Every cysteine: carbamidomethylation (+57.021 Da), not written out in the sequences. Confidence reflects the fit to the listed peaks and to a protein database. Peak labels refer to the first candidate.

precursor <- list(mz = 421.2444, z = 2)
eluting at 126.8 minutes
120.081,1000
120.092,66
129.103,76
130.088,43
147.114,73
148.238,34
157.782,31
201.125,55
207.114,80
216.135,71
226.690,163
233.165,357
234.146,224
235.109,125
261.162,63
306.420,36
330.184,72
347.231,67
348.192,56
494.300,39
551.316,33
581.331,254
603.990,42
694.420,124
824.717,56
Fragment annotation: Imm-F (120.081) | a2 (233.165) | y5 (581.331) | y2 (234.146) | int SF (235.109) | y6 (694.420) | int SF-CO (207.114) | y1-H2O (129.103) | y1 (147.114) | b3-H2O (330.184) | y2-H2O (216.135) | y3 (347.231) | b2 (261.162) | b3 (348.192) | int IS (201.125) | y1-NH3 (130.088) | y4 (494.300)
Candidate: FISFISK (prob. 99%)
PTMs: none; Chemical formula: C42H64N8O10; Explained intensity: 86%; Bond coverage: 6 of 6; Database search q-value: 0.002; Observed mass: 840.474 Da; Stretches of unproven order: none

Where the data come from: The sample was prepared from Homo sapiens. Experimental condition: strain: HEK293T; material: nuclear extract; extract: pull-down with biotinylated G4-containing core promoter DNA; treatment: vehicle (DMSO). The proteins underwent trypsin digestion. Measured on Orbitrap Exploris 480 (HCD).